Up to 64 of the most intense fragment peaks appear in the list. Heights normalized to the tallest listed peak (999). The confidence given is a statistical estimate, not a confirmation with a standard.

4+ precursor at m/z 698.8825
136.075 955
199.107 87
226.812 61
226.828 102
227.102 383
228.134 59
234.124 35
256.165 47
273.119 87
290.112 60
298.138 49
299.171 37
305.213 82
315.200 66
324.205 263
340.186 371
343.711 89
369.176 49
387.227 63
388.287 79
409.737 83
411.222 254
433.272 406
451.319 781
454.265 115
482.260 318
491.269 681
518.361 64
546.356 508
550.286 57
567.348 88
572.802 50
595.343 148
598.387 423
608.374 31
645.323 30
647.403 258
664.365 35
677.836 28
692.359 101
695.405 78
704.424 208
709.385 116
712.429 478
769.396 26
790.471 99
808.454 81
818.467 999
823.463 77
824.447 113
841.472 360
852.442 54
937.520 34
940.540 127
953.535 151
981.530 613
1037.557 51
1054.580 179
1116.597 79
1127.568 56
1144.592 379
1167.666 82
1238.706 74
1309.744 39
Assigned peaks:
451.32	y1 +K[TMTpro]
598.39	y2 +F
712.43	y3 +N
841.47	y4 +E
940.54	y5 +V
1054.58	y6 +N
1167.67	y7 +L
1238.71	y8 +A
1309.74	y9 +A
433.27	b1 +[TMTpro]-Q
546.36	b2 +I
647.40	b3 +T
704.42	b4 +G
818.47	b5 +N
981.53	b6 +Y
1144.59	b7 +Y
695.41	y3-NH3
823.46	y4-H2O
824.45	y4-NH3
1037.56	y6-NH3
1127.57	b7-NH3
518.36	a2
790.47	a5
953.54	a6
1116.60	a7
199.11	int PE-CO
227.10	int PE
228.13	int LN
256.17	int LAA
273.12	int TGN
299.17	int ALN
340.19	int PEL
411.22	int PELA
482.26	int PELAA
595.34	int PELAAL
136.08	imm. Y
305.21	tag ion
Peptide call: [TMTpro]-QITGNYYPELAALNVENFK[TMTpro]
Assignment confidence: very strong
Mods: a TMTpro tag on the N-terminus and a TMTpro tag on K19
Mass error: -1.2 ppm
Share of listed intensity explained: 79%
Cleavages seen: 16 of 18
Measured neutral mass: 2791.501 Da
Order taken from the database: P8-L10

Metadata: Peptides were produced with trypsin as the protease. The mass spectrometer was Orbitrap Fusion Lumos.